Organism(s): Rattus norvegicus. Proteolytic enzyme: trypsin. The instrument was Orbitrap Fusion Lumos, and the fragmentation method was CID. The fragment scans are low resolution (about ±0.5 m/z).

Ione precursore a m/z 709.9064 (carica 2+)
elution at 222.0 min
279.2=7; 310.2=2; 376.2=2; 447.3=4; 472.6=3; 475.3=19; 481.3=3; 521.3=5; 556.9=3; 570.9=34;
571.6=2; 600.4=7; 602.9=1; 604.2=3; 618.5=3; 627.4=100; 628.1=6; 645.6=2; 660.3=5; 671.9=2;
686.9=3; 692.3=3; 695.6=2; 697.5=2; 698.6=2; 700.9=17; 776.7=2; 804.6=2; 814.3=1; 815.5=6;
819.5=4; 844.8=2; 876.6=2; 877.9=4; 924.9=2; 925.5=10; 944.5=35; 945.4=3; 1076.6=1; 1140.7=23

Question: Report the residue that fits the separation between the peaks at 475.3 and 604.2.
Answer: The spacing comes out at 128.9. That corresponds to glutamate (E), residue mass 129.0.

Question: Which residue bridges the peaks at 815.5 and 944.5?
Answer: The peaks are 129.0 apart, matching glutamate (E) with residue mass 129.0.

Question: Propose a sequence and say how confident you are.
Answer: [TMT6plex]-IGTVSQEPVLF
Est. probability: 99%

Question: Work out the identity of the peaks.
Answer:
279.2	y2
475.3	y4
604.2	y5
819.5	y7
600.4	b4
815.5	b6
944.5	b7
1140.7	b9
700.9	p-H2O²⁺
945.4	b7 iso1